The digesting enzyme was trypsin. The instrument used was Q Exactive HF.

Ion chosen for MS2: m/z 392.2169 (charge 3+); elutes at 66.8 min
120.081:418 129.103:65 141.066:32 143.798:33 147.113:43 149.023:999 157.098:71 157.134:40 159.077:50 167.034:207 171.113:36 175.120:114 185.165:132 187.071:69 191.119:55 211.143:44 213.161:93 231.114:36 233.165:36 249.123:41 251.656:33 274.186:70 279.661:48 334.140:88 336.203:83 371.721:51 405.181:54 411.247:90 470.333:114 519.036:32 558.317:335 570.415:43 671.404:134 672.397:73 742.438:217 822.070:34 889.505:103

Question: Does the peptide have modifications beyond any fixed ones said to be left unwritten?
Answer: No, none.

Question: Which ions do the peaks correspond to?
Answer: 175.120 y1 +R, 274.186 y2 +V, 411.247 y3 +H, 558.317 y4 +F, 279.661 y4²⁺, 671.404 y5 +I, 336.203 y5²⁺, 742.438 y6 +A, 371.721 y6²⁺, 889.505 y7 +F, 157.098 b2 +VG, 129.103 a2, 159.077 int(GE-CO), 187.071 int(GE), 334.140 int(GEF), 405.181 int(GEFA), 120.081 immonium F

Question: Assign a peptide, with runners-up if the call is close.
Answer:
  VGEFAIFHVR (confidence 0.99)